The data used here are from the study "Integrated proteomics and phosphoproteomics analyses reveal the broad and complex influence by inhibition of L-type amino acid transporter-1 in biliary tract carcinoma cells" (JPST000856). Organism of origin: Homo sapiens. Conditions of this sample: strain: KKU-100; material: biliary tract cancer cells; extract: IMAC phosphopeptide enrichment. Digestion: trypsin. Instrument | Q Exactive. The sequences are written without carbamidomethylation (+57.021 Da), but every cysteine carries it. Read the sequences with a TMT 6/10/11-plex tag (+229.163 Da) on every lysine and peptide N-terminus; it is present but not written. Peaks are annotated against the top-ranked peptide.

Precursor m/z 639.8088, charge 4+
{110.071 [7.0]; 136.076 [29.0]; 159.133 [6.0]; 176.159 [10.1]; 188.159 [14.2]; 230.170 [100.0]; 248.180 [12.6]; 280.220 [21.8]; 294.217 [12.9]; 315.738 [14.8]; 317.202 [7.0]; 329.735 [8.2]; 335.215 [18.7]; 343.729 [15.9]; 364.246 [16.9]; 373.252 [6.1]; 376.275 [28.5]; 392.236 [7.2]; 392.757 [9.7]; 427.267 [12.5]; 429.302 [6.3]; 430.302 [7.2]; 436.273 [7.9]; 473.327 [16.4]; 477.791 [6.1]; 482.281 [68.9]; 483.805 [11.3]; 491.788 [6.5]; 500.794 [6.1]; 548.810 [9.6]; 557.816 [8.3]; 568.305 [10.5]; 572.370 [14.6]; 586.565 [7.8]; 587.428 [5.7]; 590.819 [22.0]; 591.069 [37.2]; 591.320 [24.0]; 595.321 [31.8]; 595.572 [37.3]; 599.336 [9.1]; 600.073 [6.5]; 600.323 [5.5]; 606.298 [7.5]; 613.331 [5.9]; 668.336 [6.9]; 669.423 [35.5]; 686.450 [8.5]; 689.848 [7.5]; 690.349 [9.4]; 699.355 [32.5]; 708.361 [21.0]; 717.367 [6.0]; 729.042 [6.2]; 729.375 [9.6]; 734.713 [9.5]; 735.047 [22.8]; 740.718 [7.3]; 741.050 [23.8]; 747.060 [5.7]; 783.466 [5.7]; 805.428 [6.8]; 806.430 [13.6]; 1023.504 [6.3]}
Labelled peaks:
| m/z | ion |
|---|---|
| 376.275 | y1 +K |
| 686.450 | y4 +PGR |
| 343.729 | y4++ |
| 587.428 | b1 +K |
| 294.217 | b1++ |
| 329.735 | b2++ +A |
| 572.370 | y3-NH3 |
| 669.423 | y4-NH3 |
| 335.215 | y4-NH3++ |
| 783.466 | y5-NH3 |
| 392.236 | y5-NH3++ |
| 364.246 | b3-H3PO4++ |
| 392.757 | b4-H3PO4++ |
| 436.273 | b5-H3PO4++ |
| 500.794 | b6-H3PO4++ |
| 557.816 | b7-H3PO4++ |
| 708.361 | b10-H3PO4++ |
| 136.076 | immonium Y |
| 230.170 | whole tag |
Proposed peptides:
* KAS[Phospho]GSENEGDY[Phospho]NPGRK - probable, 90%
* KASGS[Phospho]ENEGDY[Phospho]NPGRK - outside chance, 5%
PTMs: phosphorylation on S3 and phosphorylation on Y11
Calculated monoisotopic mass: 2555.2027 Da
Share of listed intensity explained: 37%
Observed mass: 2555.206 Da
Order not shown by the fragments: S3-N12, P13-R15